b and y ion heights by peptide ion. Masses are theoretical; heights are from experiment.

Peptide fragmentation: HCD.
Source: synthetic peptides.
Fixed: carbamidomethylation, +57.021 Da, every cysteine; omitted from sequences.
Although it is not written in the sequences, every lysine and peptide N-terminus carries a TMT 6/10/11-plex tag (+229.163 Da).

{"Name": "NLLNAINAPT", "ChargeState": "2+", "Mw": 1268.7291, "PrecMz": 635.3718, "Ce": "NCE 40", "ions": [[1053.625,2,"b8"],[982.588,10,"b7"],[868.545,13,"b6"],[755.461,65,"b5"],[684.424,69,"b4"],[570.381,33,"b3"],[457.297,45,"b2"],[344.213,23,"b1"],[288.155,4,"y3"],[217.118,100,"y2"],[120.066,1,"y1"]]}

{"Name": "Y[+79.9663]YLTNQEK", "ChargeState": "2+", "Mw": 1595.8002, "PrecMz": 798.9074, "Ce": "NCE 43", "ions": [[1124.615,10,"y7"],[1092.496,5,"b6"],[964.438,13,"b5"],[961.552,10,"y6"],[850.395,8,"b4"],[848.468,24,"y5"],[749.347,36,"b3"],[747.420,22,"y4"],[636.263,59,"b2"],[633.377,20,"y3"],[505.318,29,"y2"],[473.200,100,"b1"],[376.276,70,"y1"]]}

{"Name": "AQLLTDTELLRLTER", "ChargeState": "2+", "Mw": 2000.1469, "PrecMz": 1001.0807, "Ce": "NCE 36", "ions": [[1130.653,34,"y9"],[1101.599,22,"b8"],[972.556,16,"b7"],[914.025,31,"b14++"],[900.562,33,"y7"],[871.509,95,"b6"],[756.482,22,"b5"],[742.438,19,"b11++"],[655.434,49,"b4"],[565.830,22,"y9++"],[542.350,77,"b3"],[518.293,22,"y4"],[429.266,100,"b2"],[405.209,9,"y3"],[304.162,15,"y2"],[301.207,69,"b1"],[175.119,81,"y1"]]}